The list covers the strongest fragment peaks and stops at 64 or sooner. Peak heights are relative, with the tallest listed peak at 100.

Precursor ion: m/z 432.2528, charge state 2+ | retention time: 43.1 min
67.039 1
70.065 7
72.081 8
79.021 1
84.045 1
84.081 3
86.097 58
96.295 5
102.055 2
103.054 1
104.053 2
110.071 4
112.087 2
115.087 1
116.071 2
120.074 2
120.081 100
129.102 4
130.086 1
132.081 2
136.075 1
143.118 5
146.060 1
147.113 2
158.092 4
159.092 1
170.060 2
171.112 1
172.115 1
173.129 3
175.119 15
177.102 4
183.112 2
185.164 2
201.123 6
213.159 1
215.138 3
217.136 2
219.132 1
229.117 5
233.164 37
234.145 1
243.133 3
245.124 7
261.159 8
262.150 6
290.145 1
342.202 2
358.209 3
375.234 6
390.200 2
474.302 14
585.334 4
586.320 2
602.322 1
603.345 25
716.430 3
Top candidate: FLEVISR
Confidence in the match: very strong
PTMs: none
Monoisotopic mass: 862.4913 Da
Precursor error: -0.2 ppm
Cleavages seen: 6 of 6
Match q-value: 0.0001
Organism: Escherichia coli
Measured neutral mass: 862.491 Da
Order not shown by the fragments: none
Peaks accounted for: {"imm. V": 72.08, "imm. E-H2O": 84.05, "imm. L/I": 86.10, "imm. E": 102.06, "imm. R-NH3": 112.09, "imm. F": 120.08, "y(1)-NH3": 158.09, "internal-IS-CO": 173.13, "y(1)": 175.12, "internal-IS-H2O": 183.11, "internal-VI-CO": 185.16, "internal-IS": 201.12, "internal-VI": 213.16, "internal-LE-CO": 215.14, "internal-EV": 229.12, "a(2)": 233.16, "internal-LE": 243.13, "y(2)-NH3": 245.12, "b(2)": 261.16, "y(2)": 262.15, "internal-LEV": 342.20, "y(3)-NH3": 358.21, "y(3)": 375.23, "b(3)": 390.20, "y(4)": 474.30, "y(5)-H2O": 585.33, "y(5)-NH3": 586.32, "y(5)": 603.35, "y(6)": 716.43}

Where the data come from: The sample material stems from Escherichia coli. Proteins were cut into peptides with trypsin. Spectra from Q Exactive, fragmentation method HCD.